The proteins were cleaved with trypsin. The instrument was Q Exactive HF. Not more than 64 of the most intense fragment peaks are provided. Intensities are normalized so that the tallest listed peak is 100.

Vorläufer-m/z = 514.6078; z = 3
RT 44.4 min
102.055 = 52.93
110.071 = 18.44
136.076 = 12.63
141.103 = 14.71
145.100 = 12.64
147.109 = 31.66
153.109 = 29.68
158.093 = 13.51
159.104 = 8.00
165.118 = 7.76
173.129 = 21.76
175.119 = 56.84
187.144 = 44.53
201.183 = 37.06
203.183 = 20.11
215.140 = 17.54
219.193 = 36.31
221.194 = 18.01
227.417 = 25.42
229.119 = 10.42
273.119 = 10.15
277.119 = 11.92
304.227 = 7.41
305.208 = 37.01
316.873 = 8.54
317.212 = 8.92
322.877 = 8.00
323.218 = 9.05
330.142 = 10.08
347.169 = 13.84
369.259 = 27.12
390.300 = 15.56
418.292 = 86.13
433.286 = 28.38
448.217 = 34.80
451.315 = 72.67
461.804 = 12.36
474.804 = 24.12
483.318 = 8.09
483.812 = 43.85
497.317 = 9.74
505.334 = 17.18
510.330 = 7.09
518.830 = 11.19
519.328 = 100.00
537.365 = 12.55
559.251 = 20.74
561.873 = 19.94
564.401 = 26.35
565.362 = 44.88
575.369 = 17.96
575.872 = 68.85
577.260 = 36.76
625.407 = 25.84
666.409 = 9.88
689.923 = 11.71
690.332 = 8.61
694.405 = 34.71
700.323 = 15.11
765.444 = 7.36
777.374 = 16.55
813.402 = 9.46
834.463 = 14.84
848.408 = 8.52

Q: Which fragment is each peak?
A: 418.292 [b1], 175.119 [y1], 102.055 [E immonium], 565.362 [b2], 577.260 [y5], 448.217 [y4], 694.405 [b3], 559.251 [y5-H2O], 777.374 [y7], 390.300 [a1], 834.463 [b5-H2O], 347.169 [y3], 158.093 [y1-NH3], 537.365 [a2], 273.119 [y2-NH3], 330.142 [y3-NH3], 666.409 [a3], 690.332 [y6], 848.408 [y8], 765.444 [b4]

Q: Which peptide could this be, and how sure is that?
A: (itraq8)-LFEASIETGDR (confidence 0.99)